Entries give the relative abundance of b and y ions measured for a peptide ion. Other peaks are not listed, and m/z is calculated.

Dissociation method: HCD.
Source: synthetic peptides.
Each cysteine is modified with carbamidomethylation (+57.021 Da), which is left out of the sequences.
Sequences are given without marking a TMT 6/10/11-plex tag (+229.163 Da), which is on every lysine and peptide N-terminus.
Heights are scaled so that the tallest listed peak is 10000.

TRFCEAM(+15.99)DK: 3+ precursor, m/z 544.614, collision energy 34
(244.163, 2000) <b2 2+>
(317.697, 1400) <b3 2+>
(319.673, 1400) <y3 2+>
(355.191, 800) <y4 2+>
(376.276, 10000) <y1>
(397.713, 900) <b4 2+>
(462.234, 5898) <b5 2+>
(487.319, 300) <b2>
(491.303, 7300) <y2>
(497.753, 2700) <b6 2+>
(571.270, 1400) <b7 2+>
(628.784, 4199) <b8 2+>
(634.387, 500) <b3>
(709.375, 1400) <y4>
(923.461, 400) <b5>

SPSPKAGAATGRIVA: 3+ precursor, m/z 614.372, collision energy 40
(189.123, 900) <y2>
(317.202, 9302) <b1>
(478.302, 2600) <b5 2+>
(501.287, 2400) <b3>
(513.821, 1899) <b6 2+>
(515.330, 400) <y5>
(542.332, 2300) <b7 2+>
(577.850, 3101) <b8 2+>
(613.369, 3000) <b9 2+>
(616.378, 1200) <y6>
(622.388, 400) <y11 2+>
(663.893, 1600) <b10 2+>
(670.914, 6201) <y12 2+>
(687.415, 1000) <y7>
(692.403, 1899) <b11 2+>
(714.430, 1300) <y13 2+>
(758.452, 700) <y8>
(762.957, 10000) <y14 2+>
(770.454, 300) <b12 2+>
(815.473, 3201) <y9>
(886.510, 2200) <y10>
(1340.821, 600) <y12>

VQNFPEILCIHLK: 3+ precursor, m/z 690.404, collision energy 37
(313.713, 5601) <y3 2+>
(329.239, 1100) <b1>
(370.255, 700) <y4 2+>
(376.276, 8301) <y1>
(450.270, 1300) <y5 2+>
(457.297, 1300) <b2>
(489.360, 10000) <y2>
(506.812, 1100) <y6 2+>
(563.354, 500) <y7 2+>
(571.340, 4399) <b3>
(626.419, 9902) <y3>
(676.402, 800) <y9 2+>
(718.409, 8799) <b4>
(739.503, 2800) <y4>
(749.936, 200) <y10 2+>
(790.926, 700) <b11 2+>
(815.461, 200) <b5>
(847.469, 300) <b12 2+>
(870.987, 200) <y12 2+>
(899.533, 3501) <y5>
(944.504, 9902) <b6>
(1012.617, 1801) <y6>
(1057.588, 4199) <b7>
(1125.702, 400) <y7>
(1170.672, 2300) <b8>
(1254.744, 200) <y8>
(1330.703, 1899) <b9>
(1351.797, 900) <y9>
(1443.787, 900) <b10>

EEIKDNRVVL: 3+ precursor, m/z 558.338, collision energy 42
(132.102, 500) <y1>
(231.170, 900) <y2>
(359.213, 1899) <b1>
(479.802, 3501) <b4 2+>
(486.340, 400) <y4>
(488.255, 3000) <b2>
(537.316, 10000) <b5 2+>
(594.337, 2100) <b6 2+>
(600.383, 8101) <y5>
(657.901, 700) <y9 2+>
(715.410, 700) <y6>
(1072.668, 100) <y7>

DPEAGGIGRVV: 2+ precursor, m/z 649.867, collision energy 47
(118.086, 200) <y1>
(217.155, 800) <y2>
(345.197, 10000) <b1>
(373.256, 300) <y3>
(430.277, 500) <y4>
(442.250, 500) <b2>
(541.793, 200) <b9 2+>
(571.292, 1700) <b3>
(642.330, 600) <b4>
(657.404, 400) <y7>
(699.351, 700) <b5>
(728.441, 1300) <y8>
(756.373, 2700) <b6>
(857.484, 300) <y9>
(869.457, 200) <b7>
(926.478, 200) <b8>
(954.537, 3601) <y10>

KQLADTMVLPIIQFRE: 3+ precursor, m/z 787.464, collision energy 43
(148.060, 300) <y1>
(294.218, 800) <b1 2+>
(304.162, 300) <y2>
(358.247, 1700) <b2 2+>
(414.789, 1200) <b3 2+>
(450.308, 1000) <b4 2+>
(451.230, 400) <y3>
(451.758, 100) <y7 2+>
(507.821, 10000) <b5 2+>
(558.345, 6099) <b6 2+>
(579.289, 700) <y4>
(587.428, 1300) <b1>
(623.355, 300) <y10 2+>
(623.865, 3601) <b7 2+>
(673.399, 1600) <b8 2+>
(692.373, 1200) <y5>
(715.487, 600) <b2>
(729.941, 500) <b9 2+>
(805.457, 700) <y6>
(828.571, 300) <b3>
(899.608, 100) <b4>
(902.509, 3899) <y7>
(1014.635, 900) <b5>
(1015.594, 1000) <y8>
(1114.662, 600) <y9>
(1115.682, 800) <b6>
(1245.702, 400) <y10>
(1246.723, 400) <b7>
(1345.791, 200) <b8>
(1346.750, 500) <y11>
(1461.777, 200) <y12>
(1532.814, 200) <y13>

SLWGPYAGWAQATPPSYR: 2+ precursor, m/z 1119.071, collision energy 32
(175.119, 1899) <y1>
(317.202, 5601) <b1>
(338.182, 800) <y2>
(430.286, 10000) <b2>
(522.267, 600) <y4>
(616.366, 7202) <b3>
(619.320, 8599) <y5>
(673.387, 5601) <b4>
(720.367, 1100) <y6>
(791.405, 1300) <y7>
(919.463, 1300) <y8>
(933.503, 1801) <b6>
(990.500, 1600) <y9>
(1004.540, 2400) <b7>
(1061.562, 1000) <b8>
(1233.601, 1899) <y11>
(1247.641, 800) <b9>
(1564.754, 1400) <y14>
(1618.822, 1000) <b13>
(1621.776, 900) <y15>

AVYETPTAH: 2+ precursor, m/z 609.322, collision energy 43
(156.077, 10000) <y1>
(227.114, 2100) <y2>
(301.207, 3799) <b1>
(328.162, 300) <y3>
(400.276, 5698) <b2>
(425.214, 700) <y4>
(526.262, 100) <y5>
(563.339, 4700) <b3>
(692.382, 7598) <b4>
(793.429, 3401) <b5>
(890.482, 100) <b6>
(991.530, 300) <b7>

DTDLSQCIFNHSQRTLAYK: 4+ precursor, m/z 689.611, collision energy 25
(345.197, 333) <b1>
(376.276, 4111) <y1>
(444.924, 889) <y9 3+>
(482.939, 444) <y10 3+>
(490.808, 555) <y6 2+>
(531.961, 1444) <y11 3+>
(539.339, 1666) <y2>
(554.837, 1000) <y7 2+>
(561.272, 2333) <b3>
(569.656, 667) <y12 3+>
(598.353, 3445) <y8 2+>
(610.376, 3110) <y3>
(623.000, 1222) <y13 3+>
(644.646, 778) <b14 3+>
(665.686, 1444) <y14 3+>
(666.883, 3333) <y9 2+>
(674.356, 5225) <b4>
(678.328, 2888) <b15 3+>
(694.697, 667) <y15 3+>
(716.023, 4111) <b16 3+>
(723.904, 4221) <y10 2+>
(732.391, 2333) <y16 3+>
(739.702, 2333) <b17 3+>
(761.388, 2111) <b5>
(794.057, 667) <b18 3+>
(797.439, 10000) <y11 2+>
(853.981, 2888) <y12 2+>
(889.446, 2444) <b6>
(933.996, 3999) <y13 2+>
(998.025, 889) <y14 2+>
(1049.477, 1888) <b7>
(1162.561, 1000) <b8>

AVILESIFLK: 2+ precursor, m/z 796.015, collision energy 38
(301.207, 7402) <b1>
(376.276, 7500) <y1>
(400.276, 10000) <b2>
(489.360, 3301) <y2>
(513.360, 7402) <b3>
(626.444, 3401) <b4>
(636.428, 4700) <y3>
(749.512, 1500) <y4>
(755.486, 3601) <b5>
(836.544, 2800) <y5>
(842.518, 3101) <b6>
(955.603, 1400) <b7>
(965.587, 2000) <y6>
(1078.671, 2300) <y7>
(1102.671, 1300) <b8>
(1191.755, 1500) <y8>
(1215.755, 500) <b9>
(1290.823, 600) <y9>

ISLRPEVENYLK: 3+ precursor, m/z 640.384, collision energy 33
(343.254, 2942) <b1>
(350.239, 4854) <b4 2+>
(376.276, 10000) <y1>
(430.286, 1323) <b2>
(463.287, 5586) <b6 2+>
(489.360, 7793) <y2>
(512.821, 441) <b7 2+>
(543.370, 1617) <b3>
(577.343, 6470) <b8 2+>
(610.840, 441) <y8 2+>
(634.364, 7646) <b9 2+>
(652.423, 4412) <y3>
(699.471, 1030) <b4>
(715.896, 3530) <b10 2+>
(766.466, 6470) <y4>
(772.438, 3530) <b11 2+>
(788.948, 6470) <y11 2+>
(895.509, 3530) <y5>
(994.577, 1912) <y6>
(1220.672, 2354) <y8>
(1267.721, 883) <b9>
(1543.868, 883) <b11>

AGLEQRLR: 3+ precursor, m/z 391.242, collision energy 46
(175.119, 6299) <y1>
(222.656, 100) <y3 2+>
(286.685, 700) <y4 2+>
(288.203, 2600) <y2>
(301.207, 5000) <b1>
(358.229, 10000) <b2>
(436.259, 300) <y7 2+>
(471.313, 1801) <b3>
(499.303, 100) <b7 2+>
(572.363, 500) <y4>
(600.355, 400) <b4>

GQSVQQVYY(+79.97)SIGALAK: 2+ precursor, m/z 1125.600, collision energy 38
(287.192, 2100) <b1>
(376.276, 10000) <y1>
(415.250, 4399) <b2>
(447.313, 7598) <y2>
(502.282, 6201) <b3>
(560.397, 4500) <y3>
(601.351, 5601) <b4>
(631.434, 2300) <y4>
(688.456, 7202) <y5>
(729.409, 5601) <b5>
(801.540, 2000) <y6>
(857.468, 7998) <b6>
(888.572, 2700) <y7>
(956.536, 5200) <b7>
(1119.600, 2400) <b8>
(1131.601, 900) <y8>
(1294.665, 1899) <y9>
(1362.629, 900) <b9>
(1393.733, 1100) <y10>
(1449.661, 500) <b10>
(1562.745, 400) <b11>
(1619.767, 400) <b12>
(1690.804, 400) <b13>
(1803.888, 200) <b14>